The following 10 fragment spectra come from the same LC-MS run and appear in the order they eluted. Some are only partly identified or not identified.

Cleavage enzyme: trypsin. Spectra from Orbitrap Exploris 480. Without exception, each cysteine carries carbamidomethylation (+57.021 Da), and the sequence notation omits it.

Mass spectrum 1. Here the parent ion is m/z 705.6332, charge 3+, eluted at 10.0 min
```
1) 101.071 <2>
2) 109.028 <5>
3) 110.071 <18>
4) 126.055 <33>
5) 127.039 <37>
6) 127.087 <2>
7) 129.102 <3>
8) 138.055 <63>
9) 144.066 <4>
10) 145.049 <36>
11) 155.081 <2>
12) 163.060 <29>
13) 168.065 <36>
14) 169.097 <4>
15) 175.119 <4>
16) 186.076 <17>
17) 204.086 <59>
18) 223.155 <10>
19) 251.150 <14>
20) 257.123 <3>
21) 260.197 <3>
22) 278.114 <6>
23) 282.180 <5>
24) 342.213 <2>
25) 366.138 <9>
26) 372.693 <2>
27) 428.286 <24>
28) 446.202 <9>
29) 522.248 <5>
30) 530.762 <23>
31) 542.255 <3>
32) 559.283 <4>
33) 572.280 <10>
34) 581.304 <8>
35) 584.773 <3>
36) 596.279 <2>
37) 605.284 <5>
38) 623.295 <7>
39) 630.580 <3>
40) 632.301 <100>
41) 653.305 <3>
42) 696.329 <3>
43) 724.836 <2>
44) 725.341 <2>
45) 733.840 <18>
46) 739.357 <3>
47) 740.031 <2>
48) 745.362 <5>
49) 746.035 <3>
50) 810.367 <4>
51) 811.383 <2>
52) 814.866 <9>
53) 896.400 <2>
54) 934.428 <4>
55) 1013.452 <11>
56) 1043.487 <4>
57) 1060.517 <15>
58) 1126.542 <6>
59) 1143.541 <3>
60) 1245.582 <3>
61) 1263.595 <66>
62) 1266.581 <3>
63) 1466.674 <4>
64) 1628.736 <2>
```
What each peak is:
m/z 632.30: Y1^2
m/z 1263.60: Y1
m/z 138.06: HexNAc fragment
m/z 204.09: HexNAc
m/z 168.07: HexNAc-2H2O
m/z 530.76: Y0^2
m/z 110.07: Imm-H
m/z 733.84: Y2^2
m/z 186.08: HexNAc-H2O
m/z 1060.52: Y0
m/z 251.15: b2
m/z 223.16: a2
m/z 814.87: Y3^2
m/z 366.14: HexHexNAc
m/z 581.30: y5
m/z 175.12: y1
m/z 144.07: HexNAc fragment
m/z 1466.67: Y2
m/z 810.37: y7
m/z 696.33: y6
m/z 1628.74: Y3
Ranking:
1. HLN(+1054.37)DTFSAR 90%
Explained intensity: 61%

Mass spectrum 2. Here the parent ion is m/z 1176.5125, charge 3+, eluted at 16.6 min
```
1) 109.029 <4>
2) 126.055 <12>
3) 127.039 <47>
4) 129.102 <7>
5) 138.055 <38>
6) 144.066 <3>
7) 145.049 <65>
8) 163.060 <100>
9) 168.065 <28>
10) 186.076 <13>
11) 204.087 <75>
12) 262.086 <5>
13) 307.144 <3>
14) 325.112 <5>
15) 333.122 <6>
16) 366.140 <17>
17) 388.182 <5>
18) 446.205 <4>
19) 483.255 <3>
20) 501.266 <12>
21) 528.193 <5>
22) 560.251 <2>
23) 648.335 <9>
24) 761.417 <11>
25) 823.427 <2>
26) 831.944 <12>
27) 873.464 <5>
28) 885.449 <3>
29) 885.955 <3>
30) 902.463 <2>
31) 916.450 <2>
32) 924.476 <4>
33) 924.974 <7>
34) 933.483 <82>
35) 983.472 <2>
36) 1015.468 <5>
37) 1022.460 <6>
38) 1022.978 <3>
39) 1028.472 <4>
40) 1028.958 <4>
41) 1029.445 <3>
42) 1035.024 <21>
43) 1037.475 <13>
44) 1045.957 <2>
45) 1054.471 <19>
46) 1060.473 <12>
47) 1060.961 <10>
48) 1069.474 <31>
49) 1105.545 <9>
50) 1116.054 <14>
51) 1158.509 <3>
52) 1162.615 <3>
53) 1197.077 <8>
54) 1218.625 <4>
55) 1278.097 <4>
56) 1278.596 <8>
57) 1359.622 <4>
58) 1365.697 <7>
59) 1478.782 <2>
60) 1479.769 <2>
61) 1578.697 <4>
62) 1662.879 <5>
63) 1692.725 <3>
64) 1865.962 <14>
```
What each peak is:
m/z 933.48: Y1^2
m/z 204.09: HexNAc
m/z 138.06: HexNAc fragment
m/z 168.07: HexNAc-2H2O
m/z 1035.02: Y2^2
m/z 366.14: HexHexNAc
m/z 1865.96: Y1
m/z 1116.05: Y3^2
m/z 186.08: HexNAc-H2O
m/z 501.27: b5
m/z 831.94: Y0^2
m/z 761.42: b7
m/z 648.34: b6
m/z 1197.08: Y4^2
m/z 1278.60: Y5^2 13C
m/z 129.10: y1-18
m/z 388.18: b4
m/z 1662.88: Y0
m/z 528.19: Hex2HexNAc
m/z 1278.10: Y5^2
m/z 1162.62: y11
m/z 144.07: HexNAc fragment
m/z 885.45: y9-17
m/z 483.26: b5-18
m/z 902.46: y9
Ranking:
1. SGDKIFIGNVN(+1864.63)NSGLK 90%
Explained intensity: 48%

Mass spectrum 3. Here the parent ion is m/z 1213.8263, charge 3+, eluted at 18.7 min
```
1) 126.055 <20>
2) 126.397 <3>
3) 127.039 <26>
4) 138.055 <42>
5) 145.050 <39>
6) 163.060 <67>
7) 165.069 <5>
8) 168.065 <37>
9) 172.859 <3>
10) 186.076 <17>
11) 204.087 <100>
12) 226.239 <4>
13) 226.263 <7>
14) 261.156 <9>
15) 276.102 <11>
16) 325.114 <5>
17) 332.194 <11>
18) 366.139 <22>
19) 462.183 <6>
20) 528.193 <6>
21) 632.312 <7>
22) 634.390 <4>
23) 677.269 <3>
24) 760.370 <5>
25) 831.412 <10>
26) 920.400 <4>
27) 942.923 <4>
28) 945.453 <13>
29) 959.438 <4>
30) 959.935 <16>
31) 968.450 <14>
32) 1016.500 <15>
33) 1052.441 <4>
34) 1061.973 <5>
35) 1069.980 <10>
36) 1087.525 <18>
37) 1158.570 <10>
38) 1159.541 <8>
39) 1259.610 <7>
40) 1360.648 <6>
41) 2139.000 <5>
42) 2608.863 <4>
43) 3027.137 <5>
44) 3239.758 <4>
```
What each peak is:
m/z 204.09: HexNAc
m/z 138.06: HexNAc fragment
m/z 168.07: HexNAc-2H2O
m/z 366.14: HexHexNAc
m/z 1087.53: y10
m/z 186.08: HexNAc-H2O
m/z 1016.50: y9
m/z 968.45: Y0^2
m/z 945.45: y8
m/z 332.19: y3
m/z 276.10: b2
m/z 831.41: y7
m/z 1158.57: y11
m/z 1069.98: Y1^2
m/z 261.16: y2
m/z 632.31: y5
m/z 1259.61: y12
m/z 1360.65: y13
m/z 528.19: Hex2HexNAc
m/z 462.18: b3
m/z 760.37: y6
m/z 920.40: b8
m/z 677.27: b5
Ranking:
1. M(+15.99)QWN(+1702.58)TTAAANAQNWANK via the M+1 peak 90%
Explained intensity: 62%

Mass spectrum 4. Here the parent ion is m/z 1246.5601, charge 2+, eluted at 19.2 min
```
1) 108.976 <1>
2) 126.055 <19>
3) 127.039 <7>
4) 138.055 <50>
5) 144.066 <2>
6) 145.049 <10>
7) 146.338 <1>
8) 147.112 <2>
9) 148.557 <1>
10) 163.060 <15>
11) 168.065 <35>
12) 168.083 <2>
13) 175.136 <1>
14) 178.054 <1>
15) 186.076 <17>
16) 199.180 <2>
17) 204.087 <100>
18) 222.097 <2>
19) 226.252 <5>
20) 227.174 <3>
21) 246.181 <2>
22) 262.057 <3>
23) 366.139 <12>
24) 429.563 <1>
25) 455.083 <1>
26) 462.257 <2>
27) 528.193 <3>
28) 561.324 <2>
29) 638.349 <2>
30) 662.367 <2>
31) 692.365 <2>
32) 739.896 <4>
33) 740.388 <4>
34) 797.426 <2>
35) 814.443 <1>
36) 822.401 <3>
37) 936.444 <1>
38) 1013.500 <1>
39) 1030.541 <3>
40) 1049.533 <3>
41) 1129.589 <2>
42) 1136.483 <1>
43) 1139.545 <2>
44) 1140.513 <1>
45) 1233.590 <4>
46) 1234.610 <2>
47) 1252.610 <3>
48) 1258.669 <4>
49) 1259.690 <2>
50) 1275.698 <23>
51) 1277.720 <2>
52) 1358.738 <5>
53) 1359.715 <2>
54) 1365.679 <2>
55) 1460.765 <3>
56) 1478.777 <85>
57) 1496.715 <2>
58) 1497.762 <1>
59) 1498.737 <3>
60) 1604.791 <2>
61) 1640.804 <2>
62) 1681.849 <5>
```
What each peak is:
m/z 204.09: HexNAc
m/z 1478.78: Y1
m/z 138.06: HexNAc fragment
m/z 168.07: HexNAc-2H2O
m/z 1275.70: Y0
m/z 186.08: HexNAc-H2O
m/z 366.14: HexHexNAc
m/z 1681.85: Y2
m/z 739.90: Y1^2
m/z 528.19: Hex2HexNAc
m/z 822.40: y7
m/z 1049.53: y9
m/z 227.17: b2
m/z 638.35: Y0^2
m/z 144.07: HexNAc fragment
m/z 199.18: a2
m/z 462.26: y4
m/z 246.18: y2
m/z 147.11: y1
m/z 1129.59: b10
m/z 797.43: b7-17
m/z 561.32: y5
m/z 662.37: y6
m/z 814.44: b7
m/z 936.44: y8
m/z 1013.50: b9-17
Ranking:
1. ILLN(+1216.42)CTVTDVK 90%
Explained intensity: 75%

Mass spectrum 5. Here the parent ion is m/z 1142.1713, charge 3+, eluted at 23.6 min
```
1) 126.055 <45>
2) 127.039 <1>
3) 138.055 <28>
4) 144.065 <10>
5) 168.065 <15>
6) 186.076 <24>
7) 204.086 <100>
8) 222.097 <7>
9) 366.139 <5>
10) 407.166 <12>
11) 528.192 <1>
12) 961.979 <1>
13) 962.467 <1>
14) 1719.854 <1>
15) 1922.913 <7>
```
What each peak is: nothing assigned
Ranking: none found

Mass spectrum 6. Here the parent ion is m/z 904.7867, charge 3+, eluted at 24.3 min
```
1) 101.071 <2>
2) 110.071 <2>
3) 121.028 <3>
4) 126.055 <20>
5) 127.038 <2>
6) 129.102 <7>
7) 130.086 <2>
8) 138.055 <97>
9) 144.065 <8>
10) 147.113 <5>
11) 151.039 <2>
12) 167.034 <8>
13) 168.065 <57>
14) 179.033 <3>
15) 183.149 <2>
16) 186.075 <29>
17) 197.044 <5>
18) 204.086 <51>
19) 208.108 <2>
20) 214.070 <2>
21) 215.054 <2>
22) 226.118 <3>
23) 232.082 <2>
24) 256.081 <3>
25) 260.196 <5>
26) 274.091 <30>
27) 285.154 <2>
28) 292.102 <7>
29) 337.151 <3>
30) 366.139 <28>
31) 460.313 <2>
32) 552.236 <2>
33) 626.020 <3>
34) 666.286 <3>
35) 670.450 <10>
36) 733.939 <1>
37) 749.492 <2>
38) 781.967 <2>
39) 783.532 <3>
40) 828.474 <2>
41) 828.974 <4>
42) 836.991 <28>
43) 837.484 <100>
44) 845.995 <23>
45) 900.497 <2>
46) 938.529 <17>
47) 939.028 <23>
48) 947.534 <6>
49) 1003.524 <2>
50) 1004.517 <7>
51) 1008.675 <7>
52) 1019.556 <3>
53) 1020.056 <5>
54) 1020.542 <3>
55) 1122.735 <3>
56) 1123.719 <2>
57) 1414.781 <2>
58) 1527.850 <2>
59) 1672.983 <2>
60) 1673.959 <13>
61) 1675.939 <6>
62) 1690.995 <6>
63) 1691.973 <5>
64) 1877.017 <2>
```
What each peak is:
m/z 138.06: HexNAc fragment
m/z 168.07: HexNAc-2H2O
m/z 204.09: HexNAc
m/z 274.09: NeuAc-H2O
m/z 186.08: HexNAc-H2O
m/z 366.14: HexHexNAc
m/z 846.00: Y0^2
m/z 670.45: y6
m/z 144.07: HexNAc fragment
m/z 1008.68: y9
m/z 129.10: y1-18
m/z 1004.52: b9-17
m/z 292.10: NeuAc
m/z 1691.00: Y0
m/z 947.53: Y1^2
m/z 147.11: y1
m/z 260.20: y2
m/z 783.53: y7
m/z 1122.74: y10
m/z 666.29: b6-17
m/z 337.15: b3-17
m/z 226.12: b2
m/z 460.31: y4
m/z 101.07: a1
m/z 781.97: y14^2
m/z 130.09: y1-17
m/z 1414.78: b13-17
m/z 1527.85: b14-17
m/z 552.24: b5-17
m/z 208.11: b2-18
m/z 1003.52: b9-18
Ranking:
1. QPQSQNPKLPLSILK, carrying O-linked sugar of composition HexNAc2Hex2NeuAc1 (+1021.360 Da) at an undetermined site 90%

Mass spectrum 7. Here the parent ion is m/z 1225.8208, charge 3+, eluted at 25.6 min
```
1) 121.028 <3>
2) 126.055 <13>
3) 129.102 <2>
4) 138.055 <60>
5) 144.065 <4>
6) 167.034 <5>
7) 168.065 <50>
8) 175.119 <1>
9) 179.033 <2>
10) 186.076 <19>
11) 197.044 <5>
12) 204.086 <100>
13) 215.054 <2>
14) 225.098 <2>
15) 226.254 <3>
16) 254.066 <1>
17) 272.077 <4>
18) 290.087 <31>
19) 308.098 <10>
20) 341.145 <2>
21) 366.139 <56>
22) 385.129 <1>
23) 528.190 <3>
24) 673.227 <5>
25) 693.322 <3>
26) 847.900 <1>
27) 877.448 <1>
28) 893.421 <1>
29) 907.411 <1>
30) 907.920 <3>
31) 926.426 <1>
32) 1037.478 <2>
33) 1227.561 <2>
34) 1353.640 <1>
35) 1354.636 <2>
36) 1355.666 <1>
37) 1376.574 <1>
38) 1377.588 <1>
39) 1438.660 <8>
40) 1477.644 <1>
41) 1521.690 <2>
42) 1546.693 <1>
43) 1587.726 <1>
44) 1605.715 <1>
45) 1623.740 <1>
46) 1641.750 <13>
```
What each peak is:
m/z 204.09: HexNAc
m/z 138.06: HexNAc fragment
m/z 366.14: HexHexNAc
m/z 168.07: HexNAc-2H2O
m/z 290.09: NeuGc-H2O
m/z 186.08: HexNAc-H2O
m/z 1641.75: Y1
m/z 308.10: NeuGc
m/z 1438.66: Y0
m/z 144.07: HexNAc fragment
m/z 528.19: Hex2HexNAc
m/z 693.32: y6
m/z 1037.48: y9
m/z 129.10: y1-18
m/z 877.45: y8
Ranking:
1. N(+2236.76)SSLCALCIGSEK 90%
Explained intensity: 84%
Organism: Bos taurus

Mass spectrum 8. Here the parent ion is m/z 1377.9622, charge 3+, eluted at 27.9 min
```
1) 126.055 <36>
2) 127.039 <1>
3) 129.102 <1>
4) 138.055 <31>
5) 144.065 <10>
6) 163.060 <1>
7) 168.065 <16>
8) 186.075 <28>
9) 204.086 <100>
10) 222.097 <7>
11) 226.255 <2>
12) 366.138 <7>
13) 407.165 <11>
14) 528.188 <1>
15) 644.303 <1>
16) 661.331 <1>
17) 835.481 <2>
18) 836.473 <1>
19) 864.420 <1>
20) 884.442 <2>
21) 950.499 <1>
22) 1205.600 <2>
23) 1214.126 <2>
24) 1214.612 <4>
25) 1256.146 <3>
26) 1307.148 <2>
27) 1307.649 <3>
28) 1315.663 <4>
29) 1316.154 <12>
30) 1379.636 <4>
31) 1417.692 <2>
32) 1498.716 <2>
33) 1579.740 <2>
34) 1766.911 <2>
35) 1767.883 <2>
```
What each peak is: nothing assigned
Ranking: unassigned

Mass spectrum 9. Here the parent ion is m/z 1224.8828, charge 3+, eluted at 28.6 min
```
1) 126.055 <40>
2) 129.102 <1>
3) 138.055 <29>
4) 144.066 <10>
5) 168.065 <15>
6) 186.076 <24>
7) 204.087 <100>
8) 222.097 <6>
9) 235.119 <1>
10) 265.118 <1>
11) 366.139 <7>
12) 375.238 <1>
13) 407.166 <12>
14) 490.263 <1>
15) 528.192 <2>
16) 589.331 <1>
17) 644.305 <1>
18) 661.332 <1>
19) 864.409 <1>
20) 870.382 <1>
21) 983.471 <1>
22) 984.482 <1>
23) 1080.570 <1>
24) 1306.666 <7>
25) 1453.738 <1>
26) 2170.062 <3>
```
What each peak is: nothing assigned
Ranking: unidentified

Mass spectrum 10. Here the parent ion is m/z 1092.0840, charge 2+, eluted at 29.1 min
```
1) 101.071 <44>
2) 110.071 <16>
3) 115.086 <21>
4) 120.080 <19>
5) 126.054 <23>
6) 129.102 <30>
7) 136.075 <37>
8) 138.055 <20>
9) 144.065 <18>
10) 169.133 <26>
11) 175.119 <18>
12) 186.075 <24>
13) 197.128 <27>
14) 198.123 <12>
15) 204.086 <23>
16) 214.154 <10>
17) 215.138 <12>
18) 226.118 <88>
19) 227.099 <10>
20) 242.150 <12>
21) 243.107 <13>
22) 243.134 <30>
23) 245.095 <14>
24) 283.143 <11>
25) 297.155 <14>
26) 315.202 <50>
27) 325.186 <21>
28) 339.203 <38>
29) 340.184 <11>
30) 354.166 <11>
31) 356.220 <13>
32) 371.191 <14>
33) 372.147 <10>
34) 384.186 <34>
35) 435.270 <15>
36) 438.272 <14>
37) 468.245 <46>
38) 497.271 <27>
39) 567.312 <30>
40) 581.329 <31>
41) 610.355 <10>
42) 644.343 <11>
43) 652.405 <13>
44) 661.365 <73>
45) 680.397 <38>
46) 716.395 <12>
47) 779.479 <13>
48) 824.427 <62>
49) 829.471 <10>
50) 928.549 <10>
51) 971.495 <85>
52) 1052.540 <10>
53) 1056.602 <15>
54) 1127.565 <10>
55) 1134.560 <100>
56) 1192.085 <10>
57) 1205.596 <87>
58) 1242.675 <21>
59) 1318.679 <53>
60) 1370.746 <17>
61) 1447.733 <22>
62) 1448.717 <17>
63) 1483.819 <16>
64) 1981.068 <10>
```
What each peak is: nothing assigned
Ranking: not identified